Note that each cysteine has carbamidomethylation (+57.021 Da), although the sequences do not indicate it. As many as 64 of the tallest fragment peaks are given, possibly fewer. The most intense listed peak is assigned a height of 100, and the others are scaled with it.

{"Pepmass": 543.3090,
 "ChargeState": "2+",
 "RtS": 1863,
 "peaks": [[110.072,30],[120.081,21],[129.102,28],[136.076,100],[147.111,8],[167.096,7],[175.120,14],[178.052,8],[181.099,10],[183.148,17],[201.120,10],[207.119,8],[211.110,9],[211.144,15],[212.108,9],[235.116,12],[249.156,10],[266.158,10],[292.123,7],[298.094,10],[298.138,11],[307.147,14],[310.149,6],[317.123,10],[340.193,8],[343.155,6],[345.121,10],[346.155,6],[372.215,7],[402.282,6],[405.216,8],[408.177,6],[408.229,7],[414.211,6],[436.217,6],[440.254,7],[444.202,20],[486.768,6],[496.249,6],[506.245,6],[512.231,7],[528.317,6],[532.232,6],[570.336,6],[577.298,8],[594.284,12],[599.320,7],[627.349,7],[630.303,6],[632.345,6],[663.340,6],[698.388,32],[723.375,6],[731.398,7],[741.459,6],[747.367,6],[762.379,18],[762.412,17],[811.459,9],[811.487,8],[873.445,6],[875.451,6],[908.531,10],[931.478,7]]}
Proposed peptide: IPIAGM[Oxidation]VVNR
Conf.: confident, 99%
Alternatives: -
Precursor mass error: -2.6 ppm
Explained intensity: 15%
Bond coverage: 5 of 9
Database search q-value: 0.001
Source protein: Rho guanine nucleotide exchange factor 6 (Arhgef6, Q8K4I3)
Taxon: Mus musculus
Observed mass: 1084.603 Da
Order not fixed by the main ion series: I3-M6, V8-N9
Explained peaks: 698.388: b7; 183.148: a2; 211.144: b2; 175.120: y1; 908.531: y9-CH4SO; 599.320: b6; 486.768: y9++; 570.336: y5-CH4SO

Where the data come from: Species: Mus musculus. The study seeks interaction partners of the testis serine protease PRSS37. GFP immunoprecipitations from testis lysates of PRSS37-EGFP knock-in heterozygous mice (three) were compared with those from pAcr-EGFP transgenic mice (three), which served as negative controls for nonspecific binding to anti-GFP beads. Experimental condition: material: testis; genotype: PRSS37-EGFP knock-in heterozygous; extract: anti-GFP immunoprecipitation. The enzyme used for digestion was trypsin. Run on TripleTOF 5600.